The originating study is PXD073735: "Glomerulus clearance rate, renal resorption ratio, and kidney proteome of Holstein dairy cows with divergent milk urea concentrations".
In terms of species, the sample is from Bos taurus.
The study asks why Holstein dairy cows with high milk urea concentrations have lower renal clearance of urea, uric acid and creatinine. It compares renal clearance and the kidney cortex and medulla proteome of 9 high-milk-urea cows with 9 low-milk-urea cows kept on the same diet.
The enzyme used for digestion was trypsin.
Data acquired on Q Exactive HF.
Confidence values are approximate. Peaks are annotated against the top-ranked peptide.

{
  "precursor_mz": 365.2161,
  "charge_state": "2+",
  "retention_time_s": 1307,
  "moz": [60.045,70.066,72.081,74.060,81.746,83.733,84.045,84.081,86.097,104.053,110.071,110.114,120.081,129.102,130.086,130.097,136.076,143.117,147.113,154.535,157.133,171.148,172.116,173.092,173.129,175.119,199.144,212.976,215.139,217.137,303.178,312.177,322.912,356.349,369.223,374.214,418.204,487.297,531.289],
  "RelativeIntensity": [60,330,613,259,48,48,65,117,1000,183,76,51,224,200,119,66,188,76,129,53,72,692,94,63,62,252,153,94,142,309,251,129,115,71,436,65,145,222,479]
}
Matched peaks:
- imm(L/I), 86.097
- a2, 171.148
- imm(V), 72.081
- y5, 531.289
- y1, 175.119
- y3, 303.178
- b2, 199.144
- y4, 418.204
Suggested sequence: VVLDAGR
Match probability: 95%
Mods: none | Molecular formula: C31H56N10O10 | Monoisotopic mass: 728.4181 Da | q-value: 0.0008 | Measured neutral mass: 728.418 Da | Residues whose order the peaks leave open: A5-G6